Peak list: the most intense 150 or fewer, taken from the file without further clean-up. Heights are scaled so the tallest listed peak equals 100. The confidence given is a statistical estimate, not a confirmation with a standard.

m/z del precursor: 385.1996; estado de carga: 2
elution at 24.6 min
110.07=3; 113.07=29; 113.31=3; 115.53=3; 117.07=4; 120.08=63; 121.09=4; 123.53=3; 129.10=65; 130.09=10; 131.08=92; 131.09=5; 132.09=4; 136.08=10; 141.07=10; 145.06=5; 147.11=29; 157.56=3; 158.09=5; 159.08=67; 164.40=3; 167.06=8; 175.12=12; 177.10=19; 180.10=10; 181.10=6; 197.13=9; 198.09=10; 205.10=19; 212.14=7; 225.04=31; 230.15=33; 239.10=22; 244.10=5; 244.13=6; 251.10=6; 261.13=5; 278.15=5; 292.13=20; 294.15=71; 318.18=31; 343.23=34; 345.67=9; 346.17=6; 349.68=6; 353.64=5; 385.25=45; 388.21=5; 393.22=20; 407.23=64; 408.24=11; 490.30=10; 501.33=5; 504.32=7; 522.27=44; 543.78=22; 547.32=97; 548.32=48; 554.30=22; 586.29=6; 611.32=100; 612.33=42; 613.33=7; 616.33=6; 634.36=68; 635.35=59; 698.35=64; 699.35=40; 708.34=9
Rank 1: ASGFLM[Oxidation]K (99%)
PTMs: oxidation on M6
Chemical formula: C34H56N8O10S
Precursor mass error: +0.8 ppm
Cleavages seen: 6 of 6
From protein: Phosphoglycerate kinase 2 (PGK2, P07205)
Residues: 185-191
Taxon: Homo sapiens
Fragment matches: y1 147.11, y2 294.15, y3 407.23, y4 554.30, y5 611.32, y6 698.35, y6 2+ 349.68, b2 159.08, y1-H2O 129.10, y1-NH3 130.09, y2-CH4SO 230.15, y3-CH4SO 343.23, y4-CH4SO 490.30, y5-CH4SO 547.32, y6-CH4SO 634.36, b2-H2O 141.07, b3-H2O 198.09, a2 131.08, internal SG-CO 117.07, internal SG 145.06, internal GF-CO 177.10, internal GF 205.10, internal LM[Oxidation] 261.13, internal SGF 292.13, internal GFL 318.18, imm(F) 120.08, imm(F) isotope 121.09, a2 isotope 132.09, y3 isotope 408.24, y5-CH4SO isotope 548.32, y5 isotope 612.33, y5 2nd isotope 613.33, y6 isotope 699.35

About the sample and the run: The material is from Homo sapiens. Peptides were generated by digestion with trypsin. Fragmentation method: HCD.